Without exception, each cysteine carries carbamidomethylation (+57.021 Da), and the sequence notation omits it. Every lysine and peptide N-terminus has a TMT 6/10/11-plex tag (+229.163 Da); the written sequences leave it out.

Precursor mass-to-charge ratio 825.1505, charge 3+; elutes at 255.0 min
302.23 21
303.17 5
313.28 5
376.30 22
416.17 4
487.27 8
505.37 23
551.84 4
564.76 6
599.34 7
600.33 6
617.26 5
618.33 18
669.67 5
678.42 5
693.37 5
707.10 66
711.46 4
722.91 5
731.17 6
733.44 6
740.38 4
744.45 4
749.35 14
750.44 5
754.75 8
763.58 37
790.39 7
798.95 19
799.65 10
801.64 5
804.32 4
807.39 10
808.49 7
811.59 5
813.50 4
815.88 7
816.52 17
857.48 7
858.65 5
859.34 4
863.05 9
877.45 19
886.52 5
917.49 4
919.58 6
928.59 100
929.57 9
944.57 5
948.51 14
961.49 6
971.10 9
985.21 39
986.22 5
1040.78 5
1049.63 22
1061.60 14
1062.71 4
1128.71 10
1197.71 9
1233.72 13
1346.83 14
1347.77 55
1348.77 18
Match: AVSSGILSALGNLLAQMIEK
Confidence: confident
Competing matches: nothing close
Modifications: only the fixed ones; Molecular formula: C104[13C]8H195N25[15N]2O32S; Calculated mass: 2472.4391 Da; Precursor mass error: -3.8 ppm; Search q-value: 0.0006
Fragment ions: 376.30 [y1], 505.37 [y2], 564.76 [b10++], 618.33 [y3], 707.10 [b13++], 744.45 [b6], 749.35 [y4], 750.44 [y4 isotope], 763.58 [b14++], 798.95 [b15++], 857.48 [b7], 858.65 [b7 isotope], 863.05 [b16++], 877.45 [y5], 919.58 [b17-H2O++], 928.59 [b17++], 944.57 [b8], 948.51 [y6], 985.21 [b18++], 1049.63 [b19++], 1061.60 [y7], 1062.71 [y7 isotope], 1128.71 [b10]

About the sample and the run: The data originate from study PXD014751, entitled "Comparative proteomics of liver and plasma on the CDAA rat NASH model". organism=Rattus norvegicus. Digestion: trypsin. Peptides were fragmented with CID and the spectra were recorded on Orbitrap Fusion Lumos. Fragments were measured at unit resolution, so match them within 0.5 m/z.